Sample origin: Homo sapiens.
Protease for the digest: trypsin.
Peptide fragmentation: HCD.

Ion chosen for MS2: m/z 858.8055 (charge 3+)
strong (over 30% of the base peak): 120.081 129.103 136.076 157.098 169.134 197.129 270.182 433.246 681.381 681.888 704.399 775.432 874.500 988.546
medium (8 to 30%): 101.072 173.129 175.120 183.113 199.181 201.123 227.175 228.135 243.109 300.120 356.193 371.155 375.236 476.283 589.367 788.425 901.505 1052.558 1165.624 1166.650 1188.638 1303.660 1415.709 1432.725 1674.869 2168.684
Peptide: [+43.0058]-IIYLNQLLQEDSLNVADLTSLR (prob. 0.99)
Precursor error: +9.5 ppm | Matched intensity: 71% | From protein: Proteasome activator complex subunit 2 (PSME2, Q9UL46) | Protein's organism: Homo sapiens | Stretches of unproven order: L4-Q6, L8-Q9, E10-L13, S20-L21
Labelled peaks:
y1	175.120
y3	375.236
y4	476.283
y5	589.367
y6	704.399
y7	775.432
y8	874.500
y9	988.546
y13	1432.725
b1	157.098
b2	270.182
b3	433.246
b6	788.425
b7	901.505
y13-NH3	1415.709
a1	129.103
int(SL-CO)	173.129
int(SL-H2O)	183.113
int(LL-CO)	199.181
int(SL)	201.123
int(LL)	227.175
int(LN)	228.135
int(NQ)	243.109
int(LNQ)	356.193
immonium Q	101.072
immonium Y	136.076